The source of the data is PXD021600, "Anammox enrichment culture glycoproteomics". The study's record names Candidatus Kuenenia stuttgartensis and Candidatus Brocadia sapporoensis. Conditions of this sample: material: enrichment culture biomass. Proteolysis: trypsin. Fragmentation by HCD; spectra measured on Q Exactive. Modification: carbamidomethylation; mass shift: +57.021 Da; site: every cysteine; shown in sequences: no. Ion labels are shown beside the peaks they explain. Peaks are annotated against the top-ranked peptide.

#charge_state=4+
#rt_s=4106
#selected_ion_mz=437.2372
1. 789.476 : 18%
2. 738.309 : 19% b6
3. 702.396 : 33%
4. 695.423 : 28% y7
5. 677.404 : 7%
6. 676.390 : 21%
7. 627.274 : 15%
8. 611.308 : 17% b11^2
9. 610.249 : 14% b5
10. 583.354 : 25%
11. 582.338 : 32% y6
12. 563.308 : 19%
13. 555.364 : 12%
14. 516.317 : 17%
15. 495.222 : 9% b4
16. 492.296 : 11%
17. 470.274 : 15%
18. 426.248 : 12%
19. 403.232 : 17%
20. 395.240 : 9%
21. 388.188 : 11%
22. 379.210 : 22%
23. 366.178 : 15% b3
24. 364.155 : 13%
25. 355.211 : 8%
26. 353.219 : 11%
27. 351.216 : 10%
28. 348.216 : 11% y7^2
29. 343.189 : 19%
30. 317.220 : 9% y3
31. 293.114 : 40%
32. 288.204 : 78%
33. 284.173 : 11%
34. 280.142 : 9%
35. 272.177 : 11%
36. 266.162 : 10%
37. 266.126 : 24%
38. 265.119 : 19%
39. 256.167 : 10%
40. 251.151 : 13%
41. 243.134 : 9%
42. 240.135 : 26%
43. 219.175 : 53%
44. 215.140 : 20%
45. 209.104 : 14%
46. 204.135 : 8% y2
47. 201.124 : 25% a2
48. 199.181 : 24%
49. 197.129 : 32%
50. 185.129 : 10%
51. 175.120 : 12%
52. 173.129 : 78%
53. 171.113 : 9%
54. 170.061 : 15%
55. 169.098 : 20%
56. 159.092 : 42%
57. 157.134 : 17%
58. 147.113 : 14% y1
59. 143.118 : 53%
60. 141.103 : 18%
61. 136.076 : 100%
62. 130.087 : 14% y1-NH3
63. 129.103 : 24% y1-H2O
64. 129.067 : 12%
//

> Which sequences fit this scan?
#1 DLHEDQLSILGAHIGK | 0.99
Probably mixed in: EIYEAPAAIILHAAHK, 4+, precursor 437.50. Ions: b2 243.134, y2 284.173, y3 355.211, y4 426.248, y5 563.308, y6 676.390, y7 789.476